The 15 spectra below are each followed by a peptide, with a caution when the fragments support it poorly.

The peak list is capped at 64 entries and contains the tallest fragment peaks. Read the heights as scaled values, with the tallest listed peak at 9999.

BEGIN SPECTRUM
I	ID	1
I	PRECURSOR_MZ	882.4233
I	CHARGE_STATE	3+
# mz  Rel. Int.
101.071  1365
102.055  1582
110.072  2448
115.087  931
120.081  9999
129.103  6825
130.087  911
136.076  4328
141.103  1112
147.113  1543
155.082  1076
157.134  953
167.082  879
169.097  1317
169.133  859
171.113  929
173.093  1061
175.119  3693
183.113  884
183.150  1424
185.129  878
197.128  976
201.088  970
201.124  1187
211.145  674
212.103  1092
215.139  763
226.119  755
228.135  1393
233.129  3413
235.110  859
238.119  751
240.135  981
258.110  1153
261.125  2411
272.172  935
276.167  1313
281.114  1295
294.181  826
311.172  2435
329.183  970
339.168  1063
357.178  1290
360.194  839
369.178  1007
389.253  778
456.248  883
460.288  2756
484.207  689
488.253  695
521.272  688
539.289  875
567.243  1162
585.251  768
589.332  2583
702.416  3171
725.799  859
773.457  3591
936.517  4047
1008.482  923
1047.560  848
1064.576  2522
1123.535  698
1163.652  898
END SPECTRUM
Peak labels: no ion series assigned
Matches: no reliable match

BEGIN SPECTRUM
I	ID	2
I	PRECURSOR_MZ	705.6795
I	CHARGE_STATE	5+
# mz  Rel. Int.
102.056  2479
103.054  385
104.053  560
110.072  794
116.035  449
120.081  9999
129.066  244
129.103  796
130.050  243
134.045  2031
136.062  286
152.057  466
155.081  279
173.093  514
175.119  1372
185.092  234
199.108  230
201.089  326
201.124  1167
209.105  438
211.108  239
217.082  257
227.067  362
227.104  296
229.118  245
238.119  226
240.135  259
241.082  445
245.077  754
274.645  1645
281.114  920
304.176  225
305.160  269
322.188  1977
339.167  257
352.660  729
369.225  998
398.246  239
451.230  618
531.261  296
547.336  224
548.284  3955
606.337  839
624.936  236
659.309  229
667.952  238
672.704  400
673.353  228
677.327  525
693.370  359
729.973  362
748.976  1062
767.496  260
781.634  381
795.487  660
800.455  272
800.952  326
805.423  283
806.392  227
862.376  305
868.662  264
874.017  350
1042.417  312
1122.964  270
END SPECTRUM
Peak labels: no ion series assigned
Matches: not identified

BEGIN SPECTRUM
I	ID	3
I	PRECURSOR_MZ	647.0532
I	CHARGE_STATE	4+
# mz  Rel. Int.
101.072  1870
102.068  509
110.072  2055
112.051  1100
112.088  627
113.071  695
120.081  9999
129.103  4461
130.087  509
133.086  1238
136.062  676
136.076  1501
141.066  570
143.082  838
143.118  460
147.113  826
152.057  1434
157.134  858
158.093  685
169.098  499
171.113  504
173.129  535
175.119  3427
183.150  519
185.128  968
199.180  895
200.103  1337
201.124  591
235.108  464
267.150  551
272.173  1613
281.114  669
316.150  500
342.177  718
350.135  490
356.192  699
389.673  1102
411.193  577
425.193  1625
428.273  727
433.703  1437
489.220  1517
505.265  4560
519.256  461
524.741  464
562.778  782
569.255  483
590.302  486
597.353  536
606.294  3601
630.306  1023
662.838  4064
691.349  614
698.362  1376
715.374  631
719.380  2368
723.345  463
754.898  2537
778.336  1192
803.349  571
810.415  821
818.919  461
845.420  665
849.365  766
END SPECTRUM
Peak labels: no ion series assigned
Matches: no peptide assigned

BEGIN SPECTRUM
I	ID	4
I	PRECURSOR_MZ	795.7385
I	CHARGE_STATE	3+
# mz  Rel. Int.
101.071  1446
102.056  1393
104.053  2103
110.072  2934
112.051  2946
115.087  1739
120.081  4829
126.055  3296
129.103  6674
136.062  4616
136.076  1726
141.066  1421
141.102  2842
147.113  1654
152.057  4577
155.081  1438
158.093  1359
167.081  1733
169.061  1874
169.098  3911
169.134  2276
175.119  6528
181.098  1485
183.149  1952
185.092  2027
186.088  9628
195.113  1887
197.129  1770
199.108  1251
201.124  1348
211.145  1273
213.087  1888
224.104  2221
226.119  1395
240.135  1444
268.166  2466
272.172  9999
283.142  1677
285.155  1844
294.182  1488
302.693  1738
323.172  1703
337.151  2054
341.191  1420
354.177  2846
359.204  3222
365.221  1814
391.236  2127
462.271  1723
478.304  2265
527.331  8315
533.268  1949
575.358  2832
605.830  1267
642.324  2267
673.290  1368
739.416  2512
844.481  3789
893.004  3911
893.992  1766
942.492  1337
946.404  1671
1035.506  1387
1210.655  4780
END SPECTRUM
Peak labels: no ion series assigned
Matches: no reliable match

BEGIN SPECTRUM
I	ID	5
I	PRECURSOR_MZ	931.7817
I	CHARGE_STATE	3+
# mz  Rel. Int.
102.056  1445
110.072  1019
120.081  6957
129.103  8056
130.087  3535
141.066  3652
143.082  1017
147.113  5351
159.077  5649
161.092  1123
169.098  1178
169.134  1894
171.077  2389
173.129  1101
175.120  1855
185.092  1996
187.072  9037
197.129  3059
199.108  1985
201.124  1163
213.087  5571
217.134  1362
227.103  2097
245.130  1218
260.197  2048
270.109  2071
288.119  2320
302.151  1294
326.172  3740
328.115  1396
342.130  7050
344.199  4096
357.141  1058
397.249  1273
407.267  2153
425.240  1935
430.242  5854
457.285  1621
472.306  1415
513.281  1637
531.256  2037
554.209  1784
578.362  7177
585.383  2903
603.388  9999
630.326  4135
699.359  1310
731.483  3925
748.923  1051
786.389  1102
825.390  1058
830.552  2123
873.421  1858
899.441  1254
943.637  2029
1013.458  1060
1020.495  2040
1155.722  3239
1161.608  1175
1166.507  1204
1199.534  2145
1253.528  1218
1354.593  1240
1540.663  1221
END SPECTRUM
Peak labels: no ion series assigned
Matches: no reliable match

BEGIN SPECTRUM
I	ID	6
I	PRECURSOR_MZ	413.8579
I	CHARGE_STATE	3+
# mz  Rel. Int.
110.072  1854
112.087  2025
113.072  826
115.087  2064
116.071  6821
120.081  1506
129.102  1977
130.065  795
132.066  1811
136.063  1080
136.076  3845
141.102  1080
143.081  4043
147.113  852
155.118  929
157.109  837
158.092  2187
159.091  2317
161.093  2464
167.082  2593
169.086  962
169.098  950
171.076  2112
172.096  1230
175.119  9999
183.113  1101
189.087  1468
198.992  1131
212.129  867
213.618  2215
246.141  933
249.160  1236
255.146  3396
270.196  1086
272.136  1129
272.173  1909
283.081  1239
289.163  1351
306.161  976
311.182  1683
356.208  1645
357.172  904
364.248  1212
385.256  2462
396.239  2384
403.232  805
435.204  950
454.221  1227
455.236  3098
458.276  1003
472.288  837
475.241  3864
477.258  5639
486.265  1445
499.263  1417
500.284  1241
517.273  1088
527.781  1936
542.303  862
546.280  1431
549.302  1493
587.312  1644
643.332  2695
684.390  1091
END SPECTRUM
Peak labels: y1+ +R at 175.12 | y2+ +N at 289.16 | y3+ +W at 475.24 | y4+ +A at 546.28 | y5+ +P at 643.33 | b2+ +ST at 189.09 | y1-H2O+ at 157.11 | y1-NH3+ at 158.09 | y2-NH3+ at 272.14 | y8-H3PO4++ at 477.26 | y9-H3PO4++ at 527.78 | b2-H2O+ at 171.08 | b5-H3PO4+ at 499.26 | a2+ at 161.09 | immonium R-NH3 at 112.09 | immonium W at 159.09
Matches:
#1 START[Phospho]PAWNR, 0.85
#2 ST[Phospho]ARTPAWNR, 0.10

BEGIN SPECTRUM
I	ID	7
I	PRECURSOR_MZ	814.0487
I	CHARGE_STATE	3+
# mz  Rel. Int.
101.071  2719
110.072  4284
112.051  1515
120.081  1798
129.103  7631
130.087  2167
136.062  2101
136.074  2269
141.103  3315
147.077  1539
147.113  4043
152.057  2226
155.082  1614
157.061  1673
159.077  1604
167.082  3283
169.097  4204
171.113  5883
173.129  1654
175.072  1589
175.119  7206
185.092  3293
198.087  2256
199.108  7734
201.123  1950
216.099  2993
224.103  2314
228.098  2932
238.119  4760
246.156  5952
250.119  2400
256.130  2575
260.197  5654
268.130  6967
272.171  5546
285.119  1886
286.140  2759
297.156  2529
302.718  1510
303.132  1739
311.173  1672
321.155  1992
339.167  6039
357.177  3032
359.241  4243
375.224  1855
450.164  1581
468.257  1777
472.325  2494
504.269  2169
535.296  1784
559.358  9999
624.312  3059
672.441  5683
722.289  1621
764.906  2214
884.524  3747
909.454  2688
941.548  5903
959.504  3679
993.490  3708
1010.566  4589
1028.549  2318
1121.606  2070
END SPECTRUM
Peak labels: no ion series assigned
Matches: unknown

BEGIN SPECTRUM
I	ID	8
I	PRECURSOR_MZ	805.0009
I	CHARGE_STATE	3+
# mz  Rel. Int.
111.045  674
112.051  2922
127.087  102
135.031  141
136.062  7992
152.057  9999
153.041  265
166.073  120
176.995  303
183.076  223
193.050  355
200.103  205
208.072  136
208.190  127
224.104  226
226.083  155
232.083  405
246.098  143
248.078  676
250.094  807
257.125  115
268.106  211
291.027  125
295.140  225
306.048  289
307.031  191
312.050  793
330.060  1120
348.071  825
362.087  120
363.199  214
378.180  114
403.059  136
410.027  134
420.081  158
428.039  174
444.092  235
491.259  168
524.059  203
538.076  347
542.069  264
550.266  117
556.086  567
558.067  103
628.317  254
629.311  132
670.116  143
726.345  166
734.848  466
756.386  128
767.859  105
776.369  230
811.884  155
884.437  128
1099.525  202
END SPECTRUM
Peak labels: no ion series assigned
Matches: unidentified

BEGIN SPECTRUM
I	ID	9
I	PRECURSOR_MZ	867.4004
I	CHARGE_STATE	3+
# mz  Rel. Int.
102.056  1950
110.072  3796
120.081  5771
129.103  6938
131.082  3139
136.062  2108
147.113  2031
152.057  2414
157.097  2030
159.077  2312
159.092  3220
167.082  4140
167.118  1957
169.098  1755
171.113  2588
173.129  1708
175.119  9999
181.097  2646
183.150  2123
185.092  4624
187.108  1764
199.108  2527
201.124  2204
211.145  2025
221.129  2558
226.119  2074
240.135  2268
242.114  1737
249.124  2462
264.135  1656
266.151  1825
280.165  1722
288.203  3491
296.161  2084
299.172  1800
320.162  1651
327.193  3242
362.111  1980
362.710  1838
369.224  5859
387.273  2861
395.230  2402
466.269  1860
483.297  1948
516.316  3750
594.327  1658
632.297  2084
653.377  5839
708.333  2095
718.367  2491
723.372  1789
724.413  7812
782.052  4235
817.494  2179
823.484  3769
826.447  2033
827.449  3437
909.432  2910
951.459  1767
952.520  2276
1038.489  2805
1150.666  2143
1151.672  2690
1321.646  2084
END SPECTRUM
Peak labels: no ion series assigned
Matches: no reliable match

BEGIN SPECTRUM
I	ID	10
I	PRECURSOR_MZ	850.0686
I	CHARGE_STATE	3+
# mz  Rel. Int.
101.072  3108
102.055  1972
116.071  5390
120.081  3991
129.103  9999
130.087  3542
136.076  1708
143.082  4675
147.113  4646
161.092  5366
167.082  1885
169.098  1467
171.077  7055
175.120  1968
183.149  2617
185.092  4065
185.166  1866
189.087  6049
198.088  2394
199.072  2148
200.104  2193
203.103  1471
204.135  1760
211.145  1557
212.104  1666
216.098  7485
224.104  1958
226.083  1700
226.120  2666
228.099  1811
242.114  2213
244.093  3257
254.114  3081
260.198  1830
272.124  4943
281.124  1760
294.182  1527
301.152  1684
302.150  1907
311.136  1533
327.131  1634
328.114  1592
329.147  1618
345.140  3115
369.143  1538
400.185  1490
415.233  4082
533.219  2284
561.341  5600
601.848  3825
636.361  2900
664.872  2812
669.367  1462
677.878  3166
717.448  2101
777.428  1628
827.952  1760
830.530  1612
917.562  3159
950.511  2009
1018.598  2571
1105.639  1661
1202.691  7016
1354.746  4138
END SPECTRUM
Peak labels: y1+ +K at 147.11 | y2+ +L at 260.20 | y3++ +F at 204.14 | y5+ +PG at 561.34 | y6+ +R at 717.45 | y7+ +L at 830.53 | y8+ +S at 917.56 | y9+ +T at 1018.60 | y10+ +S at 1105.64 | y11+ +P at 1202.69 | y11++ at 601.85 | b2+ +ST at 189.09 | b5+ +TNE at 533.22 | y1-H2O+ at 129.10 | y1-NH3+ at 130.09 | y12-H3PO4++ at 636.36 | b2-H2O+ at 171.08 | b3-H2O+ at 272.12 | a2+ at 161.09 | internal-TAQ at 301.15 | internal-PGF at 302.15 | internal-TNE-H2O at 327.13 | internal-TNE at 345.14 | internal-PGFL at 415.23 | immonium Q at 101.07 | immonium E at 102.06 | immonium F at 120.08
Matches:
#1 STTNESGTTAQTS[Phospho]PSTSLRPGFLK, 0.95

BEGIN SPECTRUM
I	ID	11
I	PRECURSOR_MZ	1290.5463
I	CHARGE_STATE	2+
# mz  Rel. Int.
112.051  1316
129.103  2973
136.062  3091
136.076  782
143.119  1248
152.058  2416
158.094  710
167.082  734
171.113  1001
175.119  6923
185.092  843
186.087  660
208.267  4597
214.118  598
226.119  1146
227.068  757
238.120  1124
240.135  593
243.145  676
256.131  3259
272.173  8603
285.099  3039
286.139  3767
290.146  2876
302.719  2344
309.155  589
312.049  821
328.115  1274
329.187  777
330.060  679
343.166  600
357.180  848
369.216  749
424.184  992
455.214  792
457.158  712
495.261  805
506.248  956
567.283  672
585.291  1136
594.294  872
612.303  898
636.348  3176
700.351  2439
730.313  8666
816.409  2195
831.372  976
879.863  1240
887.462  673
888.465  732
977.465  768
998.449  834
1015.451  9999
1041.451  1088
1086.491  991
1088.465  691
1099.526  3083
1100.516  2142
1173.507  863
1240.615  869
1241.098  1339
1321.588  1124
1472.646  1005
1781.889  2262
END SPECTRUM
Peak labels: no ion series assigned
Matches: unassigned

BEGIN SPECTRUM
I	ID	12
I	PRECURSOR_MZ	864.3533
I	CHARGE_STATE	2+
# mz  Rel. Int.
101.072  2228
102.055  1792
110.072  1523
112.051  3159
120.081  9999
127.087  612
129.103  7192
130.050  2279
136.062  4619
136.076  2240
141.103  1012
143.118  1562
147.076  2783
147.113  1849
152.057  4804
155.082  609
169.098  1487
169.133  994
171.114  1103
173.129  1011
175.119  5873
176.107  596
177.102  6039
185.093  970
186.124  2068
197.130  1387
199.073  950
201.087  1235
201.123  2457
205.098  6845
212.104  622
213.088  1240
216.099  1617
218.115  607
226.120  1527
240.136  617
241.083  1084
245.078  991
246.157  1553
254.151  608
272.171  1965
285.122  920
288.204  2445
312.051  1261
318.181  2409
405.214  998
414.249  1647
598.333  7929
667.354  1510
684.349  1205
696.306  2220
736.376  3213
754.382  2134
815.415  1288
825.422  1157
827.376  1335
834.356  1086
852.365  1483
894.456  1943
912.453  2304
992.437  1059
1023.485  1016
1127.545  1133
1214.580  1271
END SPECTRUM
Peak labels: y1+ +R at 175.12 | y2+ +L at 288.20 | y6+ at 696.31 | b2+ +GF at 205.10 | b3+ +L at 318.18 | b4+ +S at 405.21 | y4-H3PO4+ at 414.25 | y6-H3PO4+ at 598.33 | y8-H3PO4+ at 852.37 | a2+ at 177.10 | immonium Q at 101.07 | immonium F at 120.08
Matches:
#1 GFLSSQSASS[Phospho]PSGS[Phospho]LR, 0.45
#2 GFLSSQSAS[Phospho]SPSGS[Phospho]LR, 0.25
#3 GFLSSQS[Phospho]ASSPSGS[Phospho]LR, 0.10
#4 GFLSSQSASS[Phospho]PS[Phospho]GSLR, 0.05

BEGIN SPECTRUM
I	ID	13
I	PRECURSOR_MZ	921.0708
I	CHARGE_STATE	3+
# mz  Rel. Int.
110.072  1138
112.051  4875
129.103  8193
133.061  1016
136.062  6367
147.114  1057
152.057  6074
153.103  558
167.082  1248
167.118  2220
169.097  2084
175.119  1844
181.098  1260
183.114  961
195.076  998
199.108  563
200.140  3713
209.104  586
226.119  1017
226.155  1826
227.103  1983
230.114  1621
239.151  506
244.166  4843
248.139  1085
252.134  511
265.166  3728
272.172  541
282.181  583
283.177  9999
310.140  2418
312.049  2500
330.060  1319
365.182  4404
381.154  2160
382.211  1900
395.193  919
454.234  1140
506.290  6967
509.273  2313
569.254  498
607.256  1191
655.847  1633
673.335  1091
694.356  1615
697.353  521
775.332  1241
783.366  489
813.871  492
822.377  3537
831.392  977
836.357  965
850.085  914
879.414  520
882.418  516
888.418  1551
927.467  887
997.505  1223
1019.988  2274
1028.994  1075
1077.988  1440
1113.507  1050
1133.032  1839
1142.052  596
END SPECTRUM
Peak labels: no ion series assigned
Matches: no confident match

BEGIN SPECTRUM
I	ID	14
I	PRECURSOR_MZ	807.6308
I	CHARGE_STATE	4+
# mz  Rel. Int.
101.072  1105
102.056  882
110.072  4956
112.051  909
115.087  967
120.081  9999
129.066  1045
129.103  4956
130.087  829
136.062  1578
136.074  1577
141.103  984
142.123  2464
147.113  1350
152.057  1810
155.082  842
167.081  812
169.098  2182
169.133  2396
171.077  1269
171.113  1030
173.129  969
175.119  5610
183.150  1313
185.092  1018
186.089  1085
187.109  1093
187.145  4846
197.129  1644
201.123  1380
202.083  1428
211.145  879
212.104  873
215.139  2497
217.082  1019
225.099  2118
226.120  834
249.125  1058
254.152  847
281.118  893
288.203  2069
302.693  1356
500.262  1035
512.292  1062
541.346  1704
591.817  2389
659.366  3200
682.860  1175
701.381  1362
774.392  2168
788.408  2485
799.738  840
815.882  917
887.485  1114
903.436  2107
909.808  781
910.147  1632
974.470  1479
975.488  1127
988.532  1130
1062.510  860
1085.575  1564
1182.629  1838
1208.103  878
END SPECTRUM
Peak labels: no ion series assigned
Matches: unidentified

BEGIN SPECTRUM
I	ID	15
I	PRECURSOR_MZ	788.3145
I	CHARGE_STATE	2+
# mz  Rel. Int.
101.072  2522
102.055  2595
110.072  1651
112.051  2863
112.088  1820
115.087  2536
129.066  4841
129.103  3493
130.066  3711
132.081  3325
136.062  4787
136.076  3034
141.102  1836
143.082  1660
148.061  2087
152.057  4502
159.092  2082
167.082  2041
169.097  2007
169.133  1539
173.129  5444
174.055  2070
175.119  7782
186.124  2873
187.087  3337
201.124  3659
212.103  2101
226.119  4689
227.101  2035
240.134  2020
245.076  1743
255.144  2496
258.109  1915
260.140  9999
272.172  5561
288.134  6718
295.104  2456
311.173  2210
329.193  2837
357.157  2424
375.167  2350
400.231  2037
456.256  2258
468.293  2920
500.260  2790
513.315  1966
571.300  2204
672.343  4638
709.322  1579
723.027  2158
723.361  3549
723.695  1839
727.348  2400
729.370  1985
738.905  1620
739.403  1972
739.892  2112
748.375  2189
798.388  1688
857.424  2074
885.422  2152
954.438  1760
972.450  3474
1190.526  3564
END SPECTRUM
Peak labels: y1+ +R at 175.12 | y2+ +P at 272.17 | y5+ +GGN at 500.26 | y6+ +A at 571.30 | b2+ +TW at 288.13 | b3+ +S at 375.17 | y2-NH3+ at 255.14 | y8-H3PO4+ at 727.35 | y9-H3PO4+ at 798.39 | y10-H3PO4+ at 885.42 | y11-H3PO4+ at 972.45 | y13-H3PO4+ at 1190.53 | b3-H2O+ at 357.16 | a2+ at 260.14 | immonium R-NH3 at 112.09 | immonium W at 159.09
Matches:
#1 TWSMSSAS[Phospho]SAGGNPR, 0.65
#2 TWSMSSASS[Phospho]AGGNPR, 0.35

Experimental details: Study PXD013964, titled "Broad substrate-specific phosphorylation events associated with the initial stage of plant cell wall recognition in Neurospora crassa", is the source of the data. Derived from Neurospora crassa. Analysis was carried out on Q Exactive.